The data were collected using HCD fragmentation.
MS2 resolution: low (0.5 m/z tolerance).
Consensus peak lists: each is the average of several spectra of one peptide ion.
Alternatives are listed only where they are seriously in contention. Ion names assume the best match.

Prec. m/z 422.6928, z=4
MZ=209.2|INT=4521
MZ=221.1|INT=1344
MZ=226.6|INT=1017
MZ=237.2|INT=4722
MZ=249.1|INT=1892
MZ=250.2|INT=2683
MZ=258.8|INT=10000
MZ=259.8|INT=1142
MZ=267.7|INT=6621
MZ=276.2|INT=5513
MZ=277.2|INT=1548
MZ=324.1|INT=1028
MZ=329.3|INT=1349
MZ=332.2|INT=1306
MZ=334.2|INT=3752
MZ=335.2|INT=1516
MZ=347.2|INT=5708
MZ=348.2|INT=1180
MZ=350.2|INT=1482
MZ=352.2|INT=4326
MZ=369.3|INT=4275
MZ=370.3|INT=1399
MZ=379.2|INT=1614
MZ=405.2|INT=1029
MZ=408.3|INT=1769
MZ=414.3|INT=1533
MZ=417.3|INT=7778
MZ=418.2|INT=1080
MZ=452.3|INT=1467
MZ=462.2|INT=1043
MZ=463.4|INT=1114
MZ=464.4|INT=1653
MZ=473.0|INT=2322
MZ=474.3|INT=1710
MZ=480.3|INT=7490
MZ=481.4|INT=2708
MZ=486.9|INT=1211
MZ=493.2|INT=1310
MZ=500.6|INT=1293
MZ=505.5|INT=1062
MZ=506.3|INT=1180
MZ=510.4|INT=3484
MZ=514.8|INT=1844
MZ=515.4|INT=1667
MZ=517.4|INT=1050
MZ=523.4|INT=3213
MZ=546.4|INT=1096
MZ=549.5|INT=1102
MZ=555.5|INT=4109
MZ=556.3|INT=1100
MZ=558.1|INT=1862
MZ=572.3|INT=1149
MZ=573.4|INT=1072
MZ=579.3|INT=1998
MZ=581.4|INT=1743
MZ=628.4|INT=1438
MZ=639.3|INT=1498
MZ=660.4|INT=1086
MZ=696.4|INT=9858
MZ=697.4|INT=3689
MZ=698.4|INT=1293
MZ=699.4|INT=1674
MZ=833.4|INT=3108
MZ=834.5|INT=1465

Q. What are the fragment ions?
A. a2 (209.2); b2 (237.2); y2 (276.2); a3 (324.1); b3-H2O (334.2); y3 (347.2); b3 (352.2); y7 2+ (417.3); a4 (452.3); b4-H2O (462.2); b4 (480.3); b4 13C (481.4); y4 (510.4); y9 2+ (555.5); b5 (579.3); y5 (639.3); y6 (696.4); y6 13C (697.4); y7 (833.4); y7 13C (834.5)

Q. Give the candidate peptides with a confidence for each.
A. {"HVDQVM[+15.9949]EHGEYATR": 0.99}

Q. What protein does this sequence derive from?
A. Transcription-repair-coupling factor (mfd, P30958), residues 152 to 165.